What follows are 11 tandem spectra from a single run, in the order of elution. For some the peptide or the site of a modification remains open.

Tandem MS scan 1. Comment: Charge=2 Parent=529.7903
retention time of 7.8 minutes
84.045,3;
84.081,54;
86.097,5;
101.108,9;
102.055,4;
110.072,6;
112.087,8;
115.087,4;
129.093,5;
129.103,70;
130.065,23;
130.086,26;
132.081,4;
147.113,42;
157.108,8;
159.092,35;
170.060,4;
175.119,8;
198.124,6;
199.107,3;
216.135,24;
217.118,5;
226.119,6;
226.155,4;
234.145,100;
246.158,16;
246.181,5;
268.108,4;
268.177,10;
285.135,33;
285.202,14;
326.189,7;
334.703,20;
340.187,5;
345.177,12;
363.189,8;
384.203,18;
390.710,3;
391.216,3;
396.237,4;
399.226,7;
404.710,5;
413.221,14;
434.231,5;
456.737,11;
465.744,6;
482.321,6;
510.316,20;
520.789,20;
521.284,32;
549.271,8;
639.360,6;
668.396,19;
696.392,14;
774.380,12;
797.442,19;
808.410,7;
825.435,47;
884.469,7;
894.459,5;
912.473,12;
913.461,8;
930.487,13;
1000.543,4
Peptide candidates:
1. RKPQWESK (prob. 99%)
Ion assignments:
Imm-E-H2O: 84.05
Imm-K-NH3: 84.08
Imm-K: 101.11
Imm-E: 102.06
Imm-R-NH3: 112.09
y1-H2O: 129.10
y1-NH3: 130.09
y1: 147.11
Imm-W: 159.09
PQ-CO internal: 198.12
y2-H2O: 216.14
y2-NH3: 217.12
PQ internal: 226.12
KP internal: 226.16
y2: 234.15
b2-NH3: 268.18
b2: 285.20
b5-NH3²⁺: 340.19
y3-H2O: 345.18
y3: 363.19
b6-NH3²⁺: 404.71
b6²⁺: 413.22
b7²⁺: 456.74
a4: 482.32
b4: 510.32
precursor-H2O²⁺: 520.79
precursor-NH3²⁺: 521.28
y4: 549.27
a5: 668.40
b5: 696.39
y6: 774.38
a6: 797.44
b6-NH3: 808.41
b6: 825.44
y7-H2O: 884.47
b7-H2O: 894.46
b7: 912.47

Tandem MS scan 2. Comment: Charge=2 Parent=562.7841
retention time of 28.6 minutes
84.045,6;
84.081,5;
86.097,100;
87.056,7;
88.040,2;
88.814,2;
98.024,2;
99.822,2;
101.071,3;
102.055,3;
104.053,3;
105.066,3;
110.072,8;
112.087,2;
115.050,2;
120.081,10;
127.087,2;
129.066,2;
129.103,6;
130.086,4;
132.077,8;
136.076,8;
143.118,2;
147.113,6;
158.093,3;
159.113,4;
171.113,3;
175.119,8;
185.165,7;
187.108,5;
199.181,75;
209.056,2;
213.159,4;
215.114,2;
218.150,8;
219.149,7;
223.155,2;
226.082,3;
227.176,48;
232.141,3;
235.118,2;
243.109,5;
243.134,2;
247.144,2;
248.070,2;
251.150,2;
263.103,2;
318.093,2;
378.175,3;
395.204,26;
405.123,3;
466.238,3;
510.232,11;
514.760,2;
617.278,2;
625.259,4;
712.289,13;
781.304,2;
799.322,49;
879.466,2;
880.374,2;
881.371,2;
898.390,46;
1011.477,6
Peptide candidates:
1. LLVSSDDYGR (prob. 99%)
Ion assignments:
Imm-L/I: 86.10
Imm-D: 88.04
Imm-R-NH3: 112.09
Imm-Y: 136.08
y1-NH3: 158.09
VS-CO internal: 159.11
y1: 175.12
LV-CO internal: 185.17
VS internal: 187.11
a2: 199.18
LV internal: 213.16
y2-NH3: 215.11
b2: 227.18
y2: 232.14
SDD internal: 318.09
y3-NH3: 378.18
y3: 395.20
SSDD internal: 405.12
y4: 510.23
y5: 625.26
y6: 712.29
y7-H2O: 781.30
y7: 799.32
y8-H2O: 880.37
y8-NH3: 881.37
y8: 898.39
y9: 1011.48

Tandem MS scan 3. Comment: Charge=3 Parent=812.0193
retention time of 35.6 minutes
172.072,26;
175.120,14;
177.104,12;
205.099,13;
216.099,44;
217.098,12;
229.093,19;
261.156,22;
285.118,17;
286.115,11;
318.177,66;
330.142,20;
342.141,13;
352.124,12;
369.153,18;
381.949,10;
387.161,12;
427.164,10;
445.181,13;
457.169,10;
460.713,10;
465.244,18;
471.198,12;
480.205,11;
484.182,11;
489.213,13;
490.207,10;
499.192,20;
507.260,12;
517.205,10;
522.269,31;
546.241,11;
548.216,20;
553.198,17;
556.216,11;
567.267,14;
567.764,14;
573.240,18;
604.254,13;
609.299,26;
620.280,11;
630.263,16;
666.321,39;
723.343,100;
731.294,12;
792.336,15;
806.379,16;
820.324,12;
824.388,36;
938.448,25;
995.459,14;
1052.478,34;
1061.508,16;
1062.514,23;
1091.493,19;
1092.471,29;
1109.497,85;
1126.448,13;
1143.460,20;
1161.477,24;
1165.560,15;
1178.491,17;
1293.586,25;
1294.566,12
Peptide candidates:
1. NGGTGFGGGNTGGSGFGGGNTGGSGFGGGK (prob. 99%)
Ion assignments:
b2: 172.07
GF-CO internal: 177.10
GF internal: 205.10
NT internal: 216.10
b3: 229.09
y3: 261.16
GGGN internal: 286.12
y4: 318.18
b4: 330.14
b5-H2O: 369.15
b5: 387.16
y11-H2O²⁺: 460.71
y5: 465.24
b6-NH3: 517.21
y6: 522.27
y14-H2O²⁺: 546.24
b7-H2O: 573.24
y7: 609.30
y15-NH3²⁺: 620.28
b8-H2O: 630.26
y8: 666.32
y9: 723.34
y10-H2O: 806.38
y10: 824.39
y12: 995.46
y13: 1052.48
y14-H2O: 1091.49
y14-NH3: 1092.47
y14: 1109.50
b15: 1178.49

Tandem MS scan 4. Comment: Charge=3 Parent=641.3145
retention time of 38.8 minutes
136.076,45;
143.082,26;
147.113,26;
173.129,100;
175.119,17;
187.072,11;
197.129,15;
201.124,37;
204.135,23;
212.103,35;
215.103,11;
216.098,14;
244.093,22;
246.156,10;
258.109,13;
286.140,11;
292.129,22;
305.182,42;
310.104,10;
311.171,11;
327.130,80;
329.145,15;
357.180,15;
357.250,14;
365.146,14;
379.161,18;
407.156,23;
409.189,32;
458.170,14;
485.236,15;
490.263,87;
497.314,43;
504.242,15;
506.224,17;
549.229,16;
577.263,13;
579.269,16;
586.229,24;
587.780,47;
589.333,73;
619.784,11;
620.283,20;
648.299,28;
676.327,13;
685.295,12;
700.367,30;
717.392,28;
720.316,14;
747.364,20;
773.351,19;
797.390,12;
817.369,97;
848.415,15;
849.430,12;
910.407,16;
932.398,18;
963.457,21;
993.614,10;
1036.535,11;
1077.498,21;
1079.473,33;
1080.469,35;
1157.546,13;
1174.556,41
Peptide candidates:
1. AAVDAGYVPNDMQVGQTGK as its M+1 isotope (prob. 90%)
Ion assignments:
Imm-Y: 136.08
b2: 143.08
y1: 147.11
y2: 204.14
DAG internal: 244.09
AVD internal: 286.14
AGY internal: 292.13
y3: 305.18
VPN internal: 311.17
PND internal: 327.13
b4: 357.18
DAGY internal: 407.16
PNDM internal: 458.17
b6: 485.24
y5: 490.26
y11-NH3²⁺: 579.27
PNDMQ internal: 586.23
y11²⁺: 587.78
y6: 589.33
b7: 648.30
PNDMQV internal: 685.30
y7-NH3: 700.37
y7: 717.39
b8: 747.36
y9: 963.46
y10: 1077.50
y11: 1174.56
Probable co-eluting peptide: SIFDPTDEEAR/2 at m/z 640.29, with y1 175.12, b2 201.12, y2 246.16, y4 504.24, y6 720.32, y7 817.37, y8 932.40

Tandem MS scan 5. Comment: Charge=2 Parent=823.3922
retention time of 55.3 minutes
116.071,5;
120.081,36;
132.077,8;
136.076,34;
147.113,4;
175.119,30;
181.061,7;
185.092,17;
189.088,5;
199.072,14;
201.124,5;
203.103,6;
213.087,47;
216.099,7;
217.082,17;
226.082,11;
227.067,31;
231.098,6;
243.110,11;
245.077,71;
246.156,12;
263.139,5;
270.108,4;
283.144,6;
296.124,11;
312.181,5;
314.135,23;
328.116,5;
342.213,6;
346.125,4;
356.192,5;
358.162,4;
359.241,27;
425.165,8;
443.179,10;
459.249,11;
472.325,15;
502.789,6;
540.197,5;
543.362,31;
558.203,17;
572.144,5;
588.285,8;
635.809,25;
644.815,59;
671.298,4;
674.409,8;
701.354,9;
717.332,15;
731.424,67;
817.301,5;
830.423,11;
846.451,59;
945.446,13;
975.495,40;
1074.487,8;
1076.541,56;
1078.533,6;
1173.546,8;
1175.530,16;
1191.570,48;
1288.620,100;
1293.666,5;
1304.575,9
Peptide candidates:
1. EDLPDTEDGMAILAR (prob. 99%)
Ion assignments:
y1: 175.12
PD-CO internal: 185.09
TE-CO internal: 203.10
PD internal: 213.09
a2: 217.08
b2-H2O: 227.07
TE internal: 231.10
b2: 245.08
y2: 246.16
PDT-H2O internal: 296.12
PDT internal: 314.14
DTE-H2O internal: 328.12
y3-NH3: 342.21
DTE internal: 346.13
b3: 358.16
y3: 359.24
PDTE internal: 443.18
y4: 472.33
y5: 543.36
PDTED internal: 558.20
y12-H2O²⁺: 635.81
y12²⁺: 644.82
y6: 674.41
y13²⁺: 701.35
y7: 731.42
y8: 846.45
y9: 975.50
y10: 1076.54
y11: 1191.57
y12: 1288.62

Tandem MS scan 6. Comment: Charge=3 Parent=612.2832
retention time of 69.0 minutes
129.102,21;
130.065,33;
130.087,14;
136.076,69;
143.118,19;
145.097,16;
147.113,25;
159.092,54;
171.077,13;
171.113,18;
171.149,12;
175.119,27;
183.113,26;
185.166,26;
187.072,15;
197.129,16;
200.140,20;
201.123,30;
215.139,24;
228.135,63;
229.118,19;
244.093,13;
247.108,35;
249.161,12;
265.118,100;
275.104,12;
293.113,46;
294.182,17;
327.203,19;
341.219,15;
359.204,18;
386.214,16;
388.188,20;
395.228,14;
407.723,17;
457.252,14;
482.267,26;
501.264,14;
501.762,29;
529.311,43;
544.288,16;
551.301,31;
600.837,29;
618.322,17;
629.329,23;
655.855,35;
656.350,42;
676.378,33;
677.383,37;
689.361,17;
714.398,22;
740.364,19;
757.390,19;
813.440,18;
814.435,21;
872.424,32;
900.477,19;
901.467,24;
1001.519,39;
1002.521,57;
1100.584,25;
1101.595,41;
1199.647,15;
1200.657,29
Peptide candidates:
1. LDGETWNFDQFSTFK (prob. 99%)
Ion assignments:
y1-H2O: 129.10
y1-NH3: 130.09
y1: 147.11
Imm-W: 159.09
a2: 201.12
b2: 229.12
y2: 294.18
y3: 395.23
y4: 482.27
y5: 629.33
y6-NH3: 740.36
y6: 757.39
y7: 872.42
Probable co-eluting peptide: EYIVQVVTSHFGLSPR/3 at m/z 611.33, with y1 175.12, b2 293.11, y3 359.20, y5 529.31, y6 676.38, y7 813.44, y8 900.48, y9 1001.52, y10 1100.58, y11 1199.65

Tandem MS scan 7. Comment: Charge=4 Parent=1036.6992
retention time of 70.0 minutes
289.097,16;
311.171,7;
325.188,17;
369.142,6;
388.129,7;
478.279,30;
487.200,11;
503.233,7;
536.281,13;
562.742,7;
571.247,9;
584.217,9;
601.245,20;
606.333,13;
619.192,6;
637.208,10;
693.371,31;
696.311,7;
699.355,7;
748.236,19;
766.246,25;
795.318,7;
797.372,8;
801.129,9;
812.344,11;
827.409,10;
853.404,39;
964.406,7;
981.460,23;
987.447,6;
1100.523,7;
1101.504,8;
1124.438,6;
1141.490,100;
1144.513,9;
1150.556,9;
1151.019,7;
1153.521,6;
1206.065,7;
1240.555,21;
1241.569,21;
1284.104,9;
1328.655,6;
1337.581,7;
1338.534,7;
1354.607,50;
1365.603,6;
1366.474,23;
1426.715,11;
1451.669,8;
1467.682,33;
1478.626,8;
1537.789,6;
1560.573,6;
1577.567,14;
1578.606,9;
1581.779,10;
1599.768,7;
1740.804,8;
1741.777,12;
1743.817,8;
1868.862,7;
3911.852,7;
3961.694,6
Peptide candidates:
1. SC[Carbamidomethyl]GTAC[Carbamidomethyl]EPTC[Carbamidomethyl]QNPNPQVC[Carbamidomethyl]TLQC[Carbamidomethyl]ILNVC[Carbamidomethyl]QC[Carbamidomethyl]SQGFVR (prob. 90%)
Ion assignments:
C[Carbamidomethyl]Q internal: 289.10
PQV internal: 325.19
b4-H2O: 388.13
y4: 478.28
PTC[Carbamidomethyl]Q internal: 487.20
C[Carbamidomethyl]TLQ internal: 503.23
PNPQV internal: 536.28
y9-NH3²⁺: 562.74
y9²⁺: 571.25
PTC[Carbamidomethyl]QN internal: 601.25
y5: 606.33
b6-H2O: 619.19
b6: 637.21
y6: 693.37
PNPQVC[Carbamidomethyl] internal: 696.31
PQVC[Carbamidomethyl]TL internal: 699.36
b7-H2O: 748.24
b7: 766.25
y7: 853.40
y8: 981.46
y9: 1141.49
y10: 1240.56
y10 13C: 1241.57
y21²⁺: 1284.10
y11-NH3: 1337.58
y11: 1354.61
b12: 1366.47
y12: 1467.68
b14-NH3: 1560.57
b14: 1577.57
y14: 1740.80
y15: 1868.86

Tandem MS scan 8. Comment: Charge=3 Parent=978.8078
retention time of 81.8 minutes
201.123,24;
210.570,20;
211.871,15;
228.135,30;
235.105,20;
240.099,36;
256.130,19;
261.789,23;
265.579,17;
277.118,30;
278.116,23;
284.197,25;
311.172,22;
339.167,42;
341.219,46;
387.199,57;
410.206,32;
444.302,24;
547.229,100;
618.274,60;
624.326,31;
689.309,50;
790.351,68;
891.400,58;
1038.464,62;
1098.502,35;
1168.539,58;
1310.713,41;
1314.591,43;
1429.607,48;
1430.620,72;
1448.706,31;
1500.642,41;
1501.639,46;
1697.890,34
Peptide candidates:
1. NLIPHGLSVMTTAVADFEFTTAAC[Carbamidomethyl]PDR (prob. 90%)
Ion assignments:
LS internal: 201.12
b2: 228.14
FE internal: 277.12
b3: 341.22
y3: 387.20
y4: 547.23
b12-NH3²⁺: 624.33
y6: 689.31
y7: 790.35
y8: 891.40
y9: 1038.46
y11: 1314.59
y12: 1429.61
y12 13C: 1430.62
y13: 1500.64
y13 13C: 1501.64

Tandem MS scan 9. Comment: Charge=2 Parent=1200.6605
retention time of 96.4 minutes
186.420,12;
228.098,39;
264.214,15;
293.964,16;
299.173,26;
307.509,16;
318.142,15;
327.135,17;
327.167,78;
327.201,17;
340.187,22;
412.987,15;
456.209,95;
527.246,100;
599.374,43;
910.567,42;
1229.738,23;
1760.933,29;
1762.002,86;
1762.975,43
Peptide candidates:
1. [Acetyl]-ANVEAIPGYLTATFPTLPIEIK (prob. 90%)
Ion assignments:
b2: 228.10
a3: 299.17
PGY internal: 318.14
b3: 327.17
PIE internal: 340.19
b4: 456.21
b5: 527.25
y5: 599.37
y8: 910.57

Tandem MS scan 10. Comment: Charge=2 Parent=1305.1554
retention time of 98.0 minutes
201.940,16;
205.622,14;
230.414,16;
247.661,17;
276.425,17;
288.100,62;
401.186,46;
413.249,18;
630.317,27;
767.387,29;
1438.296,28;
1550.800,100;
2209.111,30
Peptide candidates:
1. [Acetyl]-MNIPSLFVDPFSPLLEHPTEQR (prob. 60%)
Ion assignments:
b2: 288.10
b3: 401.19
y5: 630.32
y6: 767.39
y13: 1550.80
y19: 2209.11

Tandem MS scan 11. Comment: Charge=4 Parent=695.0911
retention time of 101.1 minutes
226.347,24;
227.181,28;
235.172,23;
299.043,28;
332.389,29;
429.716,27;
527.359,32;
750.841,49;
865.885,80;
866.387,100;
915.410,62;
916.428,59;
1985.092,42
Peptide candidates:
1. IENTLTYIVTELDEMEREEFFR (prob. 60%)
Ion assignments:
y11²⁺: 750.84
y13²⁺: 865.89
y13²⁺ 13C: 866.39
y14²⁺: 915.41

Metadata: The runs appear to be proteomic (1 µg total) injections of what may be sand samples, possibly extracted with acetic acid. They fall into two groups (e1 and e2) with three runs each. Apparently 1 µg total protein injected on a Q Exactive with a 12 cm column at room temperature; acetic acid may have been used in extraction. The protein sample was treated with trypsin for digestion. Which fragmentation method? HCD.